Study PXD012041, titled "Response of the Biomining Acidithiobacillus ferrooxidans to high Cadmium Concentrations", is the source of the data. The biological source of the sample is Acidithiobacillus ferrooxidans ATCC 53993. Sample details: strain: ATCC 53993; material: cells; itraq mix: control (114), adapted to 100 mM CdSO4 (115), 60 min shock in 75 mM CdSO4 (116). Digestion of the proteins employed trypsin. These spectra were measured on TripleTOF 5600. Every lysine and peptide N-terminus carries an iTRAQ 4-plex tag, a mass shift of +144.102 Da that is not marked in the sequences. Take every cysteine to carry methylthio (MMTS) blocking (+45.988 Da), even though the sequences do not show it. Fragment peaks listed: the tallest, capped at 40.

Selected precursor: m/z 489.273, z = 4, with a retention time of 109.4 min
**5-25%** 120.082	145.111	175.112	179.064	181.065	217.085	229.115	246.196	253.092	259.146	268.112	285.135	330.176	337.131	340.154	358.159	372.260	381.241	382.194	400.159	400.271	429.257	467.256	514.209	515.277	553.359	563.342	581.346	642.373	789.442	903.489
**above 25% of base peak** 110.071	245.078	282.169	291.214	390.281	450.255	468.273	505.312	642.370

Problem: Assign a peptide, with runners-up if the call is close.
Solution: HVSILDELNFHDVK 99%

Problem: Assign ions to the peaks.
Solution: H immonium 110.07; F immonium 120.08; tag ion 145.11; int(DE-CO) 217.09; int(DE) 245.08; int(HD) 253.09; b1 282.17; int(FH) 285.14; y1 291.21; int(LDE-H2O) 340.15; int(LDE) 358.16; b2 381.24; y2 390.28; b3-H2O 450.26; b3 468.27; y3 505.31; int(NFHD) 514.21; a4 553.36; b4-H2O 563.34; b4 581.35; y4 642.37; y5 789.44; y6 903.49

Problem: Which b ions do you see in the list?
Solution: b1, b2, b3 and b4.